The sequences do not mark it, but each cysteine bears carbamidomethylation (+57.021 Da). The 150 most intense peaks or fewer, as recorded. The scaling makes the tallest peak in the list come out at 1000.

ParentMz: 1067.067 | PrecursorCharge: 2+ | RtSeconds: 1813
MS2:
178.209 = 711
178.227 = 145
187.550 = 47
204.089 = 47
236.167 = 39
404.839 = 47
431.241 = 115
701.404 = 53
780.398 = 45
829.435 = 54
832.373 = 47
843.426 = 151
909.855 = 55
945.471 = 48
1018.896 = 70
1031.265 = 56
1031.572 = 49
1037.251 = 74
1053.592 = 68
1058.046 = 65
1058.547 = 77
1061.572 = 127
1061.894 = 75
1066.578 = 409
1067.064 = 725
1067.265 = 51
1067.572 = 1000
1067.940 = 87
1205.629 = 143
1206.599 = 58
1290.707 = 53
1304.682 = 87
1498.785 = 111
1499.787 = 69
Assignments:
431.241,y(3)+
829.435,b(8)+
843.426,y(7)+
1058.046,p-H2O++
1058.547,p-H2O++ 13C
1067.064,p++
1067.572,p++ 13C
1205.629,y(10)+
1290.707,b(12)+
1304.682,y(11)+
1498.785,y(13)+
1499.787,y(13)+ 13C
Peptide call: SFSGKKGHVSFKPSLDQQR
Probability: 90%
Modifications: none
Formula: C94H149N29O28
Calculated mass: 2132.1127 Da
Intensity explained: 52%
Precursor neutral mass: 2132.119 Da
Residues the ladder does not order: S1-K6, G7-H8, S10-K12, P13-D16, Q17-R19

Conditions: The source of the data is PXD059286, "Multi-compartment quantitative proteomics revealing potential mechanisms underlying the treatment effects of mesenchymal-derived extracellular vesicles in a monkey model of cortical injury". The sample was prepared from Macaca mulatta. Recorded for this sample: material: depleted plasma; health: cortical injury of primary motor cortex; time: 14 days after injury (before second infusion). Protease for the digest: trypsin. The spectra come from Orbitrap Fusion Lumos, and fragmentation was by HCD.